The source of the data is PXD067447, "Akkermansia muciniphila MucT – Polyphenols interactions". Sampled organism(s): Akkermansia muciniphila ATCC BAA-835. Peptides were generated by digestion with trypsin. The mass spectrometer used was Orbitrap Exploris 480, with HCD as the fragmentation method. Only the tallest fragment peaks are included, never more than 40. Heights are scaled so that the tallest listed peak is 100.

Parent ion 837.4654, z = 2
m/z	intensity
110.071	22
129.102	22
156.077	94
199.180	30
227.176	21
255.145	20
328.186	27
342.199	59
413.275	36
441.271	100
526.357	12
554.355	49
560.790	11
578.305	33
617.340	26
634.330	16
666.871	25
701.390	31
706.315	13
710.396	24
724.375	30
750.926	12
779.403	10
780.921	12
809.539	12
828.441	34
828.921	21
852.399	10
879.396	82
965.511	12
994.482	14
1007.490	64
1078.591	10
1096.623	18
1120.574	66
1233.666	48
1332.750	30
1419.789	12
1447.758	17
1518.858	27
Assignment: IIDVILKGEDHVSVH, probability 0.99
Modified residues: none
Annotation: 156.077 = y1, 255.145 = y2, 578.305 = y5, 879.396 = y8, 1007.490 = y9, 1120.574 = y10, 560.790 = y10²⁺, 1447.758 = y13, 724.375 = y13²⁺, 780.921 = y14²⁺, 227.176 = b2, 342.199 = b3, 441.271 = b4, 554.355 = b5, 1096.623 = b10, 617.340 = b11²⁺, 1332.750 = b12, 1419.789 = b13, 710.396 = b13²⁺, 1518.858 = b14, 701.390 = b13-H2O²⁺, 750.926 = b14-H2O²⁺, 199.180 = a2, 413.275 = a4, 526.357 = a5, 328.186 = internal IDV, 110.071 = imm H